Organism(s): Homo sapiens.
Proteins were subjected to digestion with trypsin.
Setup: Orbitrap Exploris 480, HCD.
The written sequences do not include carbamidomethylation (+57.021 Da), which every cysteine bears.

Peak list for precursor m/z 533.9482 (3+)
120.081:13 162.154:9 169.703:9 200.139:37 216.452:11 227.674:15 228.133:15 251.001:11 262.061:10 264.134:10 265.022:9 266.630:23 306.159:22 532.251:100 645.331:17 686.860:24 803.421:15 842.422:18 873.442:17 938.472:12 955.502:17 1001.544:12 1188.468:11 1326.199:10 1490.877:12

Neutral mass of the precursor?
It is 1598.823 Da, since (m/z − 1.00728) × 3 gives that value.

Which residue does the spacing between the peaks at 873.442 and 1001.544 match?
Subtraction gives 128.102, which matches the residue mass of lysine (K) (128.095).

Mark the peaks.
200.139,a2
228.133,b2
266.630,y4(2+)
306.159,y2
532.251,y4
645.331,y5
686.860,y11(2+)
842.422,b7
873.442,y7
938.472,b8-NH3
955.502,b8
1001.544,y8

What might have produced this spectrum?
#1 NLEEIKDLLPEMR (99%)

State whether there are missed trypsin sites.
1 found, after K6.

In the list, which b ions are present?
b2, b7 and b8.